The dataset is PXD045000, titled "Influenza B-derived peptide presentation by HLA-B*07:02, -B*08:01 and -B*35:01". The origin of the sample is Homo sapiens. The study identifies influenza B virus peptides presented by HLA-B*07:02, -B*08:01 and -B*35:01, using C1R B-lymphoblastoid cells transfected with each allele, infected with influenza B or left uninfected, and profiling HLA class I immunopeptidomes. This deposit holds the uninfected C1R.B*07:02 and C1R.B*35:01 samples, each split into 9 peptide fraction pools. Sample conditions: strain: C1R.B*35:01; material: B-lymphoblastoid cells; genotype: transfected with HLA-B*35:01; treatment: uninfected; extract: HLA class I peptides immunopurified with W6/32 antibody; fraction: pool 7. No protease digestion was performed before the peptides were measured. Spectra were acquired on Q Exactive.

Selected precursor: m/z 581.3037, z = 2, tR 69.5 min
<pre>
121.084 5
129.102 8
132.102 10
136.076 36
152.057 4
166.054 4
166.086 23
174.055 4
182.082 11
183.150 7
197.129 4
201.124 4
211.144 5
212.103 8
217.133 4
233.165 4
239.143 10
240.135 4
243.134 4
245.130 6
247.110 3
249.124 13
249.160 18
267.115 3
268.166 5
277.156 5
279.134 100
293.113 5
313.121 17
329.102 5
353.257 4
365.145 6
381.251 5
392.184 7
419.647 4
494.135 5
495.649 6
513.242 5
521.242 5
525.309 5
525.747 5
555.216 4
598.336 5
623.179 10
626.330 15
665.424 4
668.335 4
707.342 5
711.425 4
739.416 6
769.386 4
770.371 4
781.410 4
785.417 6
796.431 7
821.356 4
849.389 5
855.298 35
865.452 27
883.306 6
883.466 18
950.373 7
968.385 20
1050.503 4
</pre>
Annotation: 182.082 y1 | 279.134 y2 | 245.130 b2 | 513.242 b5 | 626.330 b6 | 739.416 b7 | 796.431 b8 | 883.466 b9 | 785.417 y8-18 | 865.452 b9-18 | 217.133 a2 | 598.336 a6 | 212.103 int PN | 268.166 int PGL | 381.251 int PGLL | 136.076 Imm-Y
Likeliest peptide: FPNPGLLGSPY (prob. 99%)
Elemental formula: C56H80N12O15; Precursor error: +5.4 ppm; Explained intensity: 44%; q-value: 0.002; Protein: Paired box protein Pax-5 (PAX5, Q02548); Organism: Homo sapiens; Neutral mass: 1160.593 Da; Order not shown by the fragments: F1-P2, N3-G5